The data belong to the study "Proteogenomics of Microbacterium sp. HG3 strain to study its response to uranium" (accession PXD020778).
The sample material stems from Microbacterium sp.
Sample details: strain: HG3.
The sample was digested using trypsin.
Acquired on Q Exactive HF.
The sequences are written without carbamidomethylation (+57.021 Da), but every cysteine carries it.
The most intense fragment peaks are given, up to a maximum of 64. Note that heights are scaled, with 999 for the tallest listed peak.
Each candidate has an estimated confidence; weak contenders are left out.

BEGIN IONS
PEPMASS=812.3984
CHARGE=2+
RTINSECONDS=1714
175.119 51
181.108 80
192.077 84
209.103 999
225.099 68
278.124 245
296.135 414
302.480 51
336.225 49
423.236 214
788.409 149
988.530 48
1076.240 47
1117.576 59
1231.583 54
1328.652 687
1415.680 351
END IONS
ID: AHSPNESLHLDTFR
How sure: 99%
Modifications: none
Chemical formula: C70H106N22O23
Calculated monoisotopic mass: 1622.7801 Da
Precursor mass error: +1.3 ppm
Cleavages seen: 8 of 13
Neutral mass: 1622.782 Da
Explained peaks: 175.119 is y1, 423.236 is y3, 788.409 is y6, 988.530 is y8, 1117.576 is y9, 1231.583 is y10, 1328.652 is y11, 1415.680 is y12, 209.103 is b2, 296.135 is b3, 278.124 is b3-H2O, 181.108 is a2, 225.099 is HS internal